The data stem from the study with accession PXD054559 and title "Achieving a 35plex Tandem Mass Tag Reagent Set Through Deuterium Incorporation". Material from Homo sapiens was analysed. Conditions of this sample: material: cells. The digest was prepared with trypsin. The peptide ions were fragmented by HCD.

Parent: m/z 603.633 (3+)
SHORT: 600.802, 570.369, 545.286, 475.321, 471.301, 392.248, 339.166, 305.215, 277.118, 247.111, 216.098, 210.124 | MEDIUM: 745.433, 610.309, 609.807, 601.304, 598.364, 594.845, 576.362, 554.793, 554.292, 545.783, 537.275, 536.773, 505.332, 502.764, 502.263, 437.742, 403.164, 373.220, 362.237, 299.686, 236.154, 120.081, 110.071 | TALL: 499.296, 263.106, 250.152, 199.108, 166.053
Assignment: [+304.2071]-GHVFEESQVAGTPM[+15.9949]
Certainty: 99%
Calculated monoisotopic mass: 1807.8735 Da | Matched intensity: 81% | Cleavages seen: 10 of 13 | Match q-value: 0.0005 | From protein: Elongation factor 2 (EEF2, P13639) | Residues: 768-781 | Protein's organism: Homo sapiens | Order taken from the database: V9-T12
Marked peaks: y1+ = 166.053, y2+ = 263.106, b1+ = 362.237, b2+ = 499.296, b2++ = 250.152, b3+ = 598.364, b3++ = 299.686, b4+ = 745.433, b4++ = 373.220, b5++ = 437.742, b6++ = 502.263, b7++ = 545.783, b8++ = 609.807, y2-CH4SO+ = 199.108, y4-H2O+ = 403.164, b7-H2O++ = 536.773, b8-H2O++ = 600.802, a2+ = 471.301, a3+ = 570.369, int. SQ = 216.098, int. FE = 277.118, immonium H = 110.071, immonium F = 120.081, tag ion = 305.215, b6++ iso1 = 502.764, b7-H2O++ iso1 = 537.275, b8++ iso1 = 610.309